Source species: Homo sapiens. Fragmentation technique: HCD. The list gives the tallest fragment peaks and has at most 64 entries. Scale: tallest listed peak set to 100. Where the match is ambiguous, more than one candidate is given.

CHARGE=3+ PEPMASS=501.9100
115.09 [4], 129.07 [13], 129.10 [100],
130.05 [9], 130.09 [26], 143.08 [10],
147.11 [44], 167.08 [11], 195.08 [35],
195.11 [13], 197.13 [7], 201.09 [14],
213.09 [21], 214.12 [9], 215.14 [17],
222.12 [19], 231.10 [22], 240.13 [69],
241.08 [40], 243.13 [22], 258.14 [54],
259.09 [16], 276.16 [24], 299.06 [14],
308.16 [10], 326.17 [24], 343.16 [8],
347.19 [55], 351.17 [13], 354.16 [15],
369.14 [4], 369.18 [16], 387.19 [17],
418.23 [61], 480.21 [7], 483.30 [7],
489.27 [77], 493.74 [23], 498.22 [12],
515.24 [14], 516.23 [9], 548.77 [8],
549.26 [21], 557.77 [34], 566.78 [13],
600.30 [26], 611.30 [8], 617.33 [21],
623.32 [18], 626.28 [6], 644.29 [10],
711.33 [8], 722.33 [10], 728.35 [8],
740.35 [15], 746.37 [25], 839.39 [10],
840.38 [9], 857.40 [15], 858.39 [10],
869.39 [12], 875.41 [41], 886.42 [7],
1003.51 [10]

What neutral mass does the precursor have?
Neutral mass: 1502.708 Da; formula: (m/z − 1.00728) × 3.

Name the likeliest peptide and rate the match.
EEIEKEEQAAAEK [99%]

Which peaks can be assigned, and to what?
147.11	y1
276.16	y2
347.19	y3
418.23	y4
489.27	y5
617.33	y6
746.37	y7
875.41	y8
1003.51	y9
566.78	y10²⁺
623.32	y11²⁺
259.09	b2
129.10	y1-H2O
130.09	y1-NH3
258.14	y2-H2O
600.30	y6-NH3
728.35	y7-H2O
857.40	y8-H2O
858.39	y8-NH3
493.74	y9-NH3²⁺
557.77	y10-H2O²⁺
241.08	b2-H2O
354.16	b3-H2O
611.30	b5-H2O
740.35	b6-H2O
869.39	b7-H2O
231.10	a2
115.09	internal AA-CO
143.08	internal AA
201.09	internal AE
214.12	internal AAA
215.14	internal EI-CO
243.13	internal EI
343.16	internal AAAE
369.18	internal EKE-H2O
387.19	internal EKE
516.23	internal EKEE